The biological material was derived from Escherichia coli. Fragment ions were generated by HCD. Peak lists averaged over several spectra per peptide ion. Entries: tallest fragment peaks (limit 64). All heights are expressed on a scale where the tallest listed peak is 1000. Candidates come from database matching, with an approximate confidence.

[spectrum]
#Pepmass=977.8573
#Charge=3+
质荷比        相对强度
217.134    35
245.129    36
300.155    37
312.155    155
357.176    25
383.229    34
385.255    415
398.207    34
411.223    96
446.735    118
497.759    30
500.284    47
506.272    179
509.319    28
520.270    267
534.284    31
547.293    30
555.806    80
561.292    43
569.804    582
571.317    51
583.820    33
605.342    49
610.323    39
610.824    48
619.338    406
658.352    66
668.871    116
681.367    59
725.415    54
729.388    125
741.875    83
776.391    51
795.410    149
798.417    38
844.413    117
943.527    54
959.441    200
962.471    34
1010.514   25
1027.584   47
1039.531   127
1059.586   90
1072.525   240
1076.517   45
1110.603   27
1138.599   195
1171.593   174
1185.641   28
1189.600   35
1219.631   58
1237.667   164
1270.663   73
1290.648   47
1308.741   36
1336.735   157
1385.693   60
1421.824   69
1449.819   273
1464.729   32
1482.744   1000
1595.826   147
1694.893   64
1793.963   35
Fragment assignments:
  385.26 y3
  500.28 y4
  571.32 y5
  658.35 y6
  729.39 y7
  844.41 y8
  959.44 y9
  1072.53 y10
  1171.59 y11
  1270.66 y12
  1385.69 y13
  1482.74 y14
  741.88 y14²⁺
  1595.83 y15
  798.42 y15²⁺
  1694.89 y16
  1793.96 y17
  509.32 b5
  681.37 b7
  795.41 b8
  398.21 b8²⁺
  446.74 b9²⁺
  1039.53 b10
  520.27 b10²⁺
  1138.60 b11
  569.80 b11²⁺
  1237.67 b12
  619.34 b12²⁺
  1336.74 b13
  668.87 b13²⁺
  1449.82 b14
  725.42 b14²⁺
  1464.73 y14-H2O
  561.29 b11-NH3²⁺
  610.82 b12-NH3²⁺
  1110.60 a11
  1308.74 a13
  1421.82 a14
  217.13 internal PF-CO
  245.13 internal PF
  312.16 internal PDV
  357.18 internal AIGD
  411.22 internal PDVV
Plausible peptides:
1) ARPAIGDNPFVVVLPDVVIDDASADPLR (prob. 99%)
Elemental formula: C131H211N35O41 | Share of listed intensity explained: 86% | From protein: UTP--glucose-1-phosphate uridylyltransferase (galF, P0AAB6) | Taxon: Escherichia coli